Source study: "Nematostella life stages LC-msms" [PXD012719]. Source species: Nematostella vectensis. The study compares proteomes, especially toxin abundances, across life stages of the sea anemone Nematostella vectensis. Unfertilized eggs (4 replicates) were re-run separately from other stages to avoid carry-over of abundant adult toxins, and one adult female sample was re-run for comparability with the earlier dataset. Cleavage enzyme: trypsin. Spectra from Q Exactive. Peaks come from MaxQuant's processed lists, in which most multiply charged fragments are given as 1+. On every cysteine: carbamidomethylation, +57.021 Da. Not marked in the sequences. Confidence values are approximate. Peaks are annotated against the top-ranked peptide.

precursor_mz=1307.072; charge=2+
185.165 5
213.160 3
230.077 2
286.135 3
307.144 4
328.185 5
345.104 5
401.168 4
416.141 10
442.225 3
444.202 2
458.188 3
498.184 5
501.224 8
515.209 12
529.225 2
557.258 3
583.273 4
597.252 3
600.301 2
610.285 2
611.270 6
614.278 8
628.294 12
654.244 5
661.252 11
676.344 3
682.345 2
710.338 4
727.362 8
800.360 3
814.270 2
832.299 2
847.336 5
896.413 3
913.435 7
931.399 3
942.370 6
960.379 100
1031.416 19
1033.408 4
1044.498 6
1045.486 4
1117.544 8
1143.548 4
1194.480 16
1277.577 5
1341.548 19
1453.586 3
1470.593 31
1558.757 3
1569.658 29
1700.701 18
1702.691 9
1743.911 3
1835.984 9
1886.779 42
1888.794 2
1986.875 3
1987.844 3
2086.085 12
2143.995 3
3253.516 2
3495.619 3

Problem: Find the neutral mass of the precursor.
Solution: 2612.129 Da = 2 × (m/z − 1.00728).

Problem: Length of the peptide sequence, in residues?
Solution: Number of residues: 21.

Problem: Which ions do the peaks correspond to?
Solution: y(7)+ (960.379) | y(14)+ (1886.779) | y(11)+ (1470.593) | y(12)+ (1569.658) | y(10)+ (1341.548) | y(8)+ (1031.416) | y(13)+ (1700.701) | y(9)+ (1194.480) | b(6)+ (628.294) | y(5)+ (661.252) | NDDA internal (416.141) | b(7)+ (727.362) | y(4)+ (501.224) | b(8)+ (913.435) | b(6)-NH3+ (611.270) | a(2)+ (185.165) | NDD internal (345.104) | P[+15.9949]WCGH internal (654.244) | y(6)+ (847.336) | DDAV internal (401.168) | b(10)+ (1143.548) | b(7)-NH3+ (710.338) | y(2)+ (307.144) | b(5)+ (557.258) | b(4)+ (442.225) | b(2)+ (213.160) | b(8)-NH3+ (896.413) | INDD internal (458.188) | ND internal (230.077) | a(6)+ (600.301) | P[+15.9949]WCGHC internal (814.270) | b(6)-H2O+ (610.285) | y(3)+ (444.202)

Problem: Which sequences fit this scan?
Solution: VINDDAVWMVEFYAP[+15.9949]WCGHCK 85% / VINDDAVWMVEFYAPW[+15.9949]CGHCK 10%

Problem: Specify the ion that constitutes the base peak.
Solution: At m/z 960.379: y(7)+, corresponding to the last 7 residues (PWCGHCK), charge 1+.

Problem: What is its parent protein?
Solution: protein disulfide-isomerase (NEMVEDRAFT_v1g117546, A7SGL1), residues 26 to 46.

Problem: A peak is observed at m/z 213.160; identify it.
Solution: m/z 213.160: b(2)+, the first 2 residues (VI), charge 1+.